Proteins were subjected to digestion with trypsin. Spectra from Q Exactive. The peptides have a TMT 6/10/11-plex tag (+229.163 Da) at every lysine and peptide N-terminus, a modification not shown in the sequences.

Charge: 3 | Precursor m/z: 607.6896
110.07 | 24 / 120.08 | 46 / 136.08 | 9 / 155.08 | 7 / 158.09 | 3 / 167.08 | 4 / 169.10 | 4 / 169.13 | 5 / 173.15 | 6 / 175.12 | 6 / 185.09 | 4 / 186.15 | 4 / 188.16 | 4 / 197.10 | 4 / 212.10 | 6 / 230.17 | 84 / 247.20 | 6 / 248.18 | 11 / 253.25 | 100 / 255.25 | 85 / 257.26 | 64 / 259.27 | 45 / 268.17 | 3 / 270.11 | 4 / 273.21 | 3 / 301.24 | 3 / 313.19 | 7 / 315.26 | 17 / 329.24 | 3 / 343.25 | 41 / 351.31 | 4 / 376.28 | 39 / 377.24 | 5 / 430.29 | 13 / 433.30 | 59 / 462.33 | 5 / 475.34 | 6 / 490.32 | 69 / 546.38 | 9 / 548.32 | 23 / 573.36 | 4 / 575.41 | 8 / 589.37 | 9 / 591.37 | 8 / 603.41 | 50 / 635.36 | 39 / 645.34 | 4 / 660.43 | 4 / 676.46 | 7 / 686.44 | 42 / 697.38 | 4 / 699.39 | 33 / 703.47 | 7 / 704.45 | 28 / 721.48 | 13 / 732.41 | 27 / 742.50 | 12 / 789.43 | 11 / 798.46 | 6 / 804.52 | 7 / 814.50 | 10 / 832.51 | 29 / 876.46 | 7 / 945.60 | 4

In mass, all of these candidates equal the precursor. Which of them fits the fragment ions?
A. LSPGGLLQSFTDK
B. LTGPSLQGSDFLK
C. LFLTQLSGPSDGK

Choose C, LFLTQLSGPSDGK.

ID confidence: almost certain
Interpreted peaks:
m/z 230.17: cleaved tag
m/z 490.32: b2
m/z 433.30: y2
m/z 603.41: b3
m/z 120.08: imm(F)
m/z 686.44: b4-H2O
m/z 343.25: b1
m/z 376.28: y1
m/z 635.36: y4
m/z 832.51: b5
m/z 704.45: b4
m/z 732.41: y5
m/z 548.32: y3
m/z 315.26: a1
m/z 789.43: y6
m/z 814.50: b5-H2O
m/z 575.41: a3
m/z 676.46: a4
m/z 804.52: a5
m/z 876.46: y7
m/z 155.08: internal GP
m/z 462.33: a2
m/z 945.60: b6
m/z 185.09: internal PS
m/z 167.08: internal PS-H2O